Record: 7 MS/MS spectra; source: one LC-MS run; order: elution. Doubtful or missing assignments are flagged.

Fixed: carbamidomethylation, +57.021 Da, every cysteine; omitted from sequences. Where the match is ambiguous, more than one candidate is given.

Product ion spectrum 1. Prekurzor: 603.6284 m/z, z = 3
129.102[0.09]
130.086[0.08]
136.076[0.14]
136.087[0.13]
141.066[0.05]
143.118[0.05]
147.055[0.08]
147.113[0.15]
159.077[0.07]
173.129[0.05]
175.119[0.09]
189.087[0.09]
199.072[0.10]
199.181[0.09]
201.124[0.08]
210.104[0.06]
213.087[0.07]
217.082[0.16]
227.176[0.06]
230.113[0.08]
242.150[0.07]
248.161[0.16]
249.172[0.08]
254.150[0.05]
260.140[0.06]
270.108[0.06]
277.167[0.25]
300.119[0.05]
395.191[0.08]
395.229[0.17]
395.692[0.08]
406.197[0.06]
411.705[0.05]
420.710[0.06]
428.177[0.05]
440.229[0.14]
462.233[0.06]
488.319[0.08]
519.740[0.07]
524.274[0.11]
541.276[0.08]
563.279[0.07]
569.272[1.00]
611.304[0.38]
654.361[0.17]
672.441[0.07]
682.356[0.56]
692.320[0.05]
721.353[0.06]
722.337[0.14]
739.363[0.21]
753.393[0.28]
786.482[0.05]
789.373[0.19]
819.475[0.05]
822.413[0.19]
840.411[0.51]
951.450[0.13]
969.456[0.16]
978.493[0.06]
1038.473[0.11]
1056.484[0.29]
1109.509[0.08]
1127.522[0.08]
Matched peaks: y1 (147.11) | y2 (248.16) | y3 (395.23) | y4 (524.27) | y5 (611.30) | y6 (739.36) | y9 (1056.48) | y10 (1127.52) | b2 (277.17) | b3 (440.23) | b4 (569.27) | b5 (682.36) | b6 (753.39) | y1-H2O (129.10) | y1-NH3 (130.09) | y6-H2O (721.35) | y6-NH3 (722.34) | y9-H2O (1038.47) | y9-H2O^2 (519.74) | y10-H2O (1109.51) | b7-H2O (822.41) | b8-H2O (951.45) | a1 (136.09) | a2 (249.17) | a4 (541.28) | a5 (654.36) | int(AS-H2O) (141.07) | int(AS) (159.08) | int(SE-CO) (189.09) | int(SE-H2O) (199.07) | int(SE) (217.08) | int(TQ) (230.11) | int(LYE) (406.20) | immonium Y (136.08)
Suggested sequence: (+26.02)-HLYEIASETQSEFTK
Certainty: probable, 85%
Alternatives: none found
Monoisotopic mass: 1807.8628 Da
Intensity explained: 70%

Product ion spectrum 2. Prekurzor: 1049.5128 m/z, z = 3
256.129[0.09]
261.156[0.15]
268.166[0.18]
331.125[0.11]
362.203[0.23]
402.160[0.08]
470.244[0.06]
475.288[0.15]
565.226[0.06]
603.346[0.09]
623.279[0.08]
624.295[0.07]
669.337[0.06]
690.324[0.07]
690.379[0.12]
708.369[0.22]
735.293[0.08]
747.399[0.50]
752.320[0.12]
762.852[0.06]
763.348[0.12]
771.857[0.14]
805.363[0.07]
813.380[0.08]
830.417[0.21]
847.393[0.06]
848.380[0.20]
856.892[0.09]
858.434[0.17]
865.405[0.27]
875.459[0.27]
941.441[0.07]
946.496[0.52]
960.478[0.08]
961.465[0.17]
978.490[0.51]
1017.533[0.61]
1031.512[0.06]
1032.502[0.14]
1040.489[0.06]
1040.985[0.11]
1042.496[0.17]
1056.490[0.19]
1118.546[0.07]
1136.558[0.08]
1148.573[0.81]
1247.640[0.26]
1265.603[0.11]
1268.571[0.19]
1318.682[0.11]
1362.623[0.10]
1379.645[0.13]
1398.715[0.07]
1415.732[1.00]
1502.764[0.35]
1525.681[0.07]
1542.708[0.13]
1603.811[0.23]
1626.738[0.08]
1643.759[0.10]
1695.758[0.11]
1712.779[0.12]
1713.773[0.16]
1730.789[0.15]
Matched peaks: y2 (261.16) | y3 (362.20) | y4 (475.29) | y5 (603.35) | y6 (690.38) | y7 (747.40) | y8 (875.46) | y9 (946.50) | y10 (1017.53) | y11 (1148.57) | y12 (1247.64) | y13 (1318.68) | y14 (1415.73) | y14^2 (708.37) | y15 (1502.76) | y16 (1603.81) | b5 (623.28) | b6 (752.32) | b7 (865.41) | b8 (978.49) | b10 (1136.56) | b11 (1265.60) | b12 (1379.65) | b12^2 (690.32) | b13 (1542.71) | b13^2 (771.86) | b14 (1643.76) | b15 (1730.79) | y8-NH3 (858.43) | y14-NH3 (1398.72) | y20-NH3^2 (1040.49) | b6-NH3 (735.29) | b7-H2O (847.39) | b7-NH3 (848.38) | b8-H2O (960.48) | b8-NH3 (961.47) | b9-H2O (1031.51) | b9-NH3 (1032.50) | b10-H2O (1118.55) | b11-H2O^2 (624.30) | b12-NH3 (1362.62) | b13-NH3 (1525.68) | b13-H2O^2 (762.85) | b13-NH3^2 (763.35) | b14-NH3 (1626.74) | b14-H2O^2 (813.38) | b15-H2O (1712.78) | b15-NH3 (1713.77) | b15-H2O^2 (856.89) | b19-NH3^2 (1056.49) | int(SPA) (256.13) | int(PAV) (268.17) | int(SEN) (331.13) | int(ASEN) (402.16) | int(PAVMA) (470.24) | y20-NH3^2 M+1 (1040.99)
Suggested sequence: QEDHIELIASENYTSPAVMAAQGSQLTNK picked at isotope +1
Certainty: confident, 99%
Alternatives: none found
Monoisotopic mass: 3144.5034 Da
Intensity explained: 92%

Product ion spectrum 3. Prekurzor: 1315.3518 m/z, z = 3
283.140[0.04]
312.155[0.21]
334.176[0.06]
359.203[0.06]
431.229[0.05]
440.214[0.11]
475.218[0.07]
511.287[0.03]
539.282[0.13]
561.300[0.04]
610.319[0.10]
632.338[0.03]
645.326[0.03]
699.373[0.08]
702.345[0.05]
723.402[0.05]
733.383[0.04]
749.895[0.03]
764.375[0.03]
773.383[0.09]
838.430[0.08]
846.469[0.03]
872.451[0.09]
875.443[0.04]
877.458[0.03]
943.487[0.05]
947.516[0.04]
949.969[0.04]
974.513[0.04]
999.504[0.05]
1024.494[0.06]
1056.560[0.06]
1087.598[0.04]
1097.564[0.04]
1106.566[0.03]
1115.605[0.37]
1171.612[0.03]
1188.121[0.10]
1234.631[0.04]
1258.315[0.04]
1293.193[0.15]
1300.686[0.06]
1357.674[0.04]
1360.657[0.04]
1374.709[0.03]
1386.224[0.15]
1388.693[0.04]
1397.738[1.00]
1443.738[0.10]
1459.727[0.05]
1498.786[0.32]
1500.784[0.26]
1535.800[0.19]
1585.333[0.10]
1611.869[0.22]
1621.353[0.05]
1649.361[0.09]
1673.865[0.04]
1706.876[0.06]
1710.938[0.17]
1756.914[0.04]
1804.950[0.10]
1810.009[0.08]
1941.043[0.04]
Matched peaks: y3 (359.20) | y5 (561.30) | y6 (632.34) | y7 (733.38) | y8 (846.47) | y9 (947.52) | y11 (1115.61) | y13 (1300.69) | y14 (1397.74) | y14^2 (699.37) | y15 (1498.79) | y15^2 (749.90) | y16 (1611.87) | y17 (1710.94) | y18 (1810.01) | y19 (1941.04) | y23^2 (1188.12) | y25^2 (1293.19) | y27^2 (1386.22) | y28^2 (1443.74) | y30^2 (1535.80) | y31^2 (1585.33) | y33^2 (1649.36) | y34^2 (1706.88) | y36^2 (1804.95) | b3 (334.18) | b4 (431.23) | b6 (645.33) | b7 (702.35) | b8 (773.38) | b9 (872.45) | b10 (943.49) | b14 (1357.67) | int(PGQ) (283.14) | int(PVD) (312.16) | int(PVDGA) (440.21) | int(YPVD) (475.22) | int(PVDGAV) (539.28)
Suggested sequence: GIYPVDGAVALDGEPLPAEHMVVLTPGQPATLTATTPSR picked at isotope +2
Certainty: confident, 99%
Alternatives: none found
Monoisotopic mass: 3941.0245 Da
Intensity explained: 77%

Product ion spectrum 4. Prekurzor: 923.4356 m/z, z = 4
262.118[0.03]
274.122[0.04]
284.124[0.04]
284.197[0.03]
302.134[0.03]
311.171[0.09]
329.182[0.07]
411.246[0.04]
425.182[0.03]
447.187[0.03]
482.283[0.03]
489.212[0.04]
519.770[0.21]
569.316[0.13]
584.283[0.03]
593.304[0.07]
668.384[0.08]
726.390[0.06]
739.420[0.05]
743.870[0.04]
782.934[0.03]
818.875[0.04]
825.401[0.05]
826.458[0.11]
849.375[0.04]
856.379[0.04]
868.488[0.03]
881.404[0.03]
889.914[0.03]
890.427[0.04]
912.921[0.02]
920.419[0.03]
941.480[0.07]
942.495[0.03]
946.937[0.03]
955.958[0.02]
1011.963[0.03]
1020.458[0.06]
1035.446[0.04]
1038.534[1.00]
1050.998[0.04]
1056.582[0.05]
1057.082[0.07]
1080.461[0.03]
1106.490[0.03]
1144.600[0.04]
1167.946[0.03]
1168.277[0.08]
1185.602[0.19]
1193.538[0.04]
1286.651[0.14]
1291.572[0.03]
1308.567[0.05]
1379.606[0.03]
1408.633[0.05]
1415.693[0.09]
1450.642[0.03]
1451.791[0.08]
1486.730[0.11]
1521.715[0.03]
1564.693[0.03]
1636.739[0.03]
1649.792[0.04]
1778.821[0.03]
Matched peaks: y3 (411.25) | y4 (482.28) | y5 (569.32) | y6 (668.38) | y7 (739.42) | y8 (826.46) | y9 (941.48) | y10 (1038.53) | y10^2 (519.77) | y11 (1185.60) | y11^2 (593.30) | y12 (1286.65) | y13 (1415.69) | y14 (1486.73) | y14^2 (743.87) | y15 (1649.79) | y15^2 (825.40) | y17^2 (955.96) | b3 (329.18) | b4 (489.21) | b11 (1408.63) | b12 (1521.72) | b13 (1636.74) | b13^2 (818.88) | b15 (1778.82) | b15^2 (889.91) | b16^2 (946.94) | y16-NH3^2 (890.43) | b3-H2O (311.17) | b5-H2O (584.28) | b15-NH3^2 (881.40) | b17-NH3^2 (1011.96) | int(NF) (262.12) | int(IC) (274.12) | int(AET-H2O) (284.12) | int(AET) (302.13) | int(NFY) (425.18) | int(FPDS) (447.19)
Suggested sequence: NTICLWYDRDALDAANFYAETFPDSAVSAVHR picked at isotope +2
Certainty: confident, 99%
Alternatives: none found
Monoisotopic mass: 3687.7052 Da
Intensity explained: 75%

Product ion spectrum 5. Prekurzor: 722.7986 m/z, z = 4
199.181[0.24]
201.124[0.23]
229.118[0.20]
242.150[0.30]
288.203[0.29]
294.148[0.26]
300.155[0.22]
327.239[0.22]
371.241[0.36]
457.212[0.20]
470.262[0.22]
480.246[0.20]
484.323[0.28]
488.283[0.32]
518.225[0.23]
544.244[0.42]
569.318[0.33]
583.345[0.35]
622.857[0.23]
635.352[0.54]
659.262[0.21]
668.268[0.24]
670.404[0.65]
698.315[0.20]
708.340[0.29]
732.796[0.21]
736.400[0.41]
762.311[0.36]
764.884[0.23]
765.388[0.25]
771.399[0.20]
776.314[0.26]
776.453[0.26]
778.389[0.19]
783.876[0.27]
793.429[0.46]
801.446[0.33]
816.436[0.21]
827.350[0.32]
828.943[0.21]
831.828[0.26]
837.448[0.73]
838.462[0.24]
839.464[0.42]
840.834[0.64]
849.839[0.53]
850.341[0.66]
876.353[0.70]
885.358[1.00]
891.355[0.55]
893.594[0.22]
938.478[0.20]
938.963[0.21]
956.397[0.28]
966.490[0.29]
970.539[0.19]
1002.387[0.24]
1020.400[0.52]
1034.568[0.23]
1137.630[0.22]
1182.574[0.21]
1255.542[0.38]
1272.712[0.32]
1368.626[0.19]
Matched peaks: y2 (294.15) | y3 (457.21) | y4 (544.24) | y5 (762.31) | y6 (891.36) | y7 (1020.40) | b10^2 (668.27) | b13^2 (849.84) | b14^2 (885.36) | y4-CH4SO (480.25) | y5-CH4SO (698.32) | y7-CH4SO (956.40) | y7-H2O (1002.39) | y10-CH4SO (1255.54) | b10-H2O^2 (659.26) | b11-H2O^2 (732.80) | b12-H2O^2 (776.31) | b13-H2O^2 (840.83) | b14-H2O^2 (876.35) | int(EAV) (300.16) | b13^2 M+1 (850.34)
Suggested sequence: EFDYHDYLDHFSEAVEEW(+31.99)SYM(+15.99)K
Certainty: possible, 40%
Alternatives: none found

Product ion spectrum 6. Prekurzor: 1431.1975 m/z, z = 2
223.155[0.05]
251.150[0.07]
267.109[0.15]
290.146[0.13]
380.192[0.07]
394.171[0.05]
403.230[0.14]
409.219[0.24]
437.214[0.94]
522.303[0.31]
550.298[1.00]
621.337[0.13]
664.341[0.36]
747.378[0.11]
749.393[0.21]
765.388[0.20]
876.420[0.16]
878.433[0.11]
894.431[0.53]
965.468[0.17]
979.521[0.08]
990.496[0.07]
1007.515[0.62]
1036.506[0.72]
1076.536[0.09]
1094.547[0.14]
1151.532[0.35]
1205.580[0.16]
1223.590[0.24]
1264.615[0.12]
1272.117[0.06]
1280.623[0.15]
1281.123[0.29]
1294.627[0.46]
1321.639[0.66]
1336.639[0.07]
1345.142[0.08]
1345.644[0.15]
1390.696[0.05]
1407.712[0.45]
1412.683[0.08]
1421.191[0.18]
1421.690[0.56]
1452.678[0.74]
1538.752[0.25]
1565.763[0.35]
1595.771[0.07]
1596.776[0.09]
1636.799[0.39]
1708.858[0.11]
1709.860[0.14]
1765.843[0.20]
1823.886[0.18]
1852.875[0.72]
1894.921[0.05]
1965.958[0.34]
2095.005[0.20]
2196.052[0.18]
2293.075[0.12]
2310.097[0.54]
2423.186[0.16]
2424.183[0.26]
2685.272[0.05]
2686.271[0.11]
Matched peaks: y2 (290.15) | y3 (403.23) | y5 (621.34) | y6 (749.39) | y7 (878.43) | y8 (965.47) | y9 (1036.51) | y10 (1151.53) | y11 (1264.62) | y12 (1321.64) | y13 (1452.68) | y14 (1565.76) | y15 (1636.80) | y16 (1765.84) | y17 (1852.88) | y18 (1965.96) | y19 (2095.01) | y20 (2196.05) | y22 (2423.19) | y23^2 (1280.62) | y24^2 (1345.14) | b4 (437.21) | b5 (550.30) | b6 (664.34) | b7 (765.39) | b8 (894.43) | b9 (1007.52) | b10 (1094.55) | b11 (1223.59) | b12 (1294.63) | b13 (1407.71) | b14 (1538.75) | b15 (1595.77) | b16 (1708.86) | b17 (1823.89) | b18 (1894.92) | b22 (2310.10) | b25 (2685.27) | y23-NH3^2 (1272.12) | y24-NH3^2 (1336.64) | b7-H2O (747.38) | b8-H2O (876.42) | b9-NH3 (990.50) | b10-H2O (1076.54) | b11-H2O (1205.58) | b13-NH3 (1390.70) | b22-NH3 (2293.08) | a4 (409.22) | a5 (522.30) | a9 (979.52) | precursor-H2O^2 (1421.19) | precursor-NH3^2 (1421.69) | int(HI-CO) (223.16) | int(HI) (251.15) | int(EH) (267.11) | int(EHI) (380.19) | y23^2 M+1 (1281.12) | y24^2 M+1 (1345.64) | b15 M+1 (1596.78) | b16 M+1 (1709.86) | y22 M+1 (2424.18) | b25 M+1 (2686.27)
Suggested sequence: AVEHINTEISEAIMGLDASEQAFLDR picked at isotope +2
Certainty: confident, 99%
Alternatives: none found
Monoisotopic mass: 2858.3756 Da
Intensity explained: 99%

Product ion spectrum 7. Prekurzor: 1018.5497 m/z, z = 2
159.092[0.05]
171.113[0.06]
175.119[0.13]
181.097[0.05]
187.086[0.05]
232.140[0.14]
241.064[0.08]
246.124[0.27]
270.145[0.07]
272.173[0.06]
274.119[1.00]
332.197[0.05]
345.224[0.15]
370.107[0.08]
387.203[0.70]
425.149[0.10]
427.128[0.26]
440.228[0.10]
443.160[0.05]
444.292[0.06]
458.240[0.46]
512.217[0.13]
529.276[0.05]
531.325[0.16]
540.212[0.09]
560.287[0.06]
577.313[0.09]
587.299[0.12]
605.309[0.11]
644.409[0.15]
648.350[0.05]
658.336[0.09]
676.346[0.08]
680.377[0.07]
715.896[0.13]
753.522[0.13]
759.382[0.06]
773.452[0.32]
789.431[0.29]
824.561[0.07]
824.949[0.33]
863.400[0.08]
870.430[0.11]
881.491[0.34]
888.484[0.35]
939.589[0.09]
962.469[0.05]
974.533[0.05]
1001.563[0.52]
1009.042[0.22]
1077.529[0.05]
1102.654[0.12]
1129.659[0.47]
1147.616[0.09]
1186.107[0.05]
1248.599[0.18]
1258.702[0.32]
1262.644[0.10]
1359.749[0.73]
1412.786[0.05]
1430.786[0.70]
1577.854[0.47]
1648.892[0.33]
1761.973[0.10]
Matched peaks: y1 (175.12) | y2 (232.14) | y3 (345.22) | y4 (444.29) | y5 (531.33) | y6 (644.41) | y7 (773.45) | y8 (888.48) | y9 (1001.56) | y10 (1129.66) | y11 (1258.70) | y12 (1359.75) | y12^2 (680.38) | y13 (1430.79) | y13^2 (715.90) | y14 (1577.85) | y14^2 (789.43) | y15 (1648.89) | y15^2 (824.95) | y16 (1761.97) | y16^2 (881.49) | y17^2 (974.53) | b2 (274.12) | b3 (387.20) | b4 (458.24) | b5 (605.31) | b6 (676.35) | b10 (1147.62) | b11 (1262.64) | y13-H2O (1412.79) | b4-H2O (440.23) | b5-H2O (587.30) | b6-H2O (658.34) | b7-H2O (759.38) | a2 (246.12) | a5 (577.31) | a6 (648.35) | precursor-H2O^2 (1009.04) | int(LG) (171.11) | int(LAF) (332.20) | immonium W (159.09)
Suggested sequence: SWLAFATEKLDELSVLGR picked at isotope +1
Certainty: confident, 99%
Alternatives: none found
Monoisotopic mass: 2034.0786 Da
Intensity explained: 83%

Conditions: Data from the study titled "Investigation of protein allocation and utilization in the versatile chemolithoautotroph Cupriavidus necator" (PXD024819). The biological material was derived from Cupriavidus necator H16. Experimental condition: strain: H16 (DSM 428); genome: GCA_000009285.2; material: whole cells; setting: chemostat steady state; medium: minimal medium, ammonium limitation (fructose carbon source); dilution rate: 0.25 per hour. Enzyme used for proteolysis: trypsin. Instrument: Q Exactive HF, HCD.